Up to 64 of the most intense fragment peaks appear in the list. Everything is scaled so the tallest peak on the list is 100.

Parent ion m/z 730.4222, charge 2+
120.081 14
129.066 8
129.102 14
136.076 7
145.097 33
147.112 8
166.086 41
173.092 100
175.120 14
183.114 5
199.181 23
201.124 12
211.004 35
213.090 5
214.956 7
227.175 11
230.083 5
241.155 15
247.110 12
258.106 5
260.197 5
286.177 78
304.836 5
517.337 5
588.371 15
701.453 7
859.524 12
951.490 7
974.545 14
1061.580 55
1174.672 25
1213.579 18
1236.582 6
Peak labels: y(1) 147.11, y(2) 260.20, y(5) 517.34, y(6) 588.37, y(7) 701.45, y(9) 859.52, y(10) 974.55, y(11) 1061.58, y(12) 1174.67, b(2) 173.09, b(3) 286.18, y(1)-H2O 129.10, a(2) 145.10, int(AG) 129.07, int(LS-H2O) 183.11, int(LL-CO) 199.18, int(LS) 201.12, int(LL) 227.18
Putative peptide: TALLSDGTLAGSILK
Conf.: 0.99
Competing matches: none
Mods: none
Formula: C64H114N16O22
Calculated monoisotopic mass: 1458.8294 Da
Precursor mass error: +0.3 ppm
Share of listed intensity explained: 68%
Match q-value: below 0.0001
Precursor neutral mass: 1458.830 Da
Order not fixed by the main ion series: T1-A2, G7-T8, G11-I13

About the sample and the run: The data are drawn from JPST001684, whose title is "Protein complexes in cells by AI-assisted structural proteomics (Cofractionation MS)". The sample was taken from Bacillus subtilis subsp. subtilis str. 168. Experimental condition: strain: 168. Digestion: trypsin. The instrument was Q Exactive.